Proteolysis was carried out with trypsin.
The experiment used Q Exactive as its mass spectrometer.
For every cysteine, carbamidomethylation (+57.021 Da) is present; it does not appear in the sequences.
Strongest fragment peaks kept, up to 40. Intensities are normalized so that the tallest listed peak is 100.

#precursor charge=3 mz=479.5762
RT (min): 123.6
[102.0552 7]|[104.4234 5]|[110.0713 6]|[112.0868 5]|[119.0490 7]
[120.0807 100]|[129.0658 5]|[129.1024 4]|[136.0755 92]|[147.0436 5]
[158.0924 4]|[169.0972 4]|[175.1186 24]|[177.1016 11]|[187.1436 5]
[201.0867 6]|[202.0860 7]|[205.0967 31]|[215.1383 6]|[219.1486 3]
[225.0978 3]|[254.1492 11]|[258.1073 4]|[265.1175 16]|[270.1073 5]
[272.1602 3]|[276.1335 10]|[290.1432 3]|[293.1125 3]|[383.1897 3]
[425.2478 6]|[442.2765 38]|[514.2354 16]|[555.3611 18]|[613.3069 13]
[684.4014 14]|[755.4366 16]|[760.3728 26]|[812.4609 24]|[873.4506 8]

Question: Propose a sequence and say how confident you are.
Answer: YEGTLIFVSHDR
Est. probability: 99%

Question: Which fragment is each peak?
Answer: 102.06 imm. E | 110.07 imm. H | 112.09 imm. R-NH3 | 120.08 imm. F | 136.08 imm. Y | 158.09 y(1)-NH3 | 175.12 y(1) | 187.14 int(TL-CO) | 215.14 int(TL) | 225.10 int(SH) | 254.15 int(GTL-H2O) | 265.12 a(2) | 272.16 int(GTL) | 290.14 y(2) | 293.11 b(2) | 514.24 y(4) | 613.31 y(5) | 760.37 y(6) | 873.45 y(7)
Apparently also in the isolation window: FGAELPAVR [z=2] - 205.10 b(2) | 276.13 b(3) | 442.28 y(4) | 555.36 y(5) | 684.40 y(6) | 755.44 y(7) | 812.46 y(8)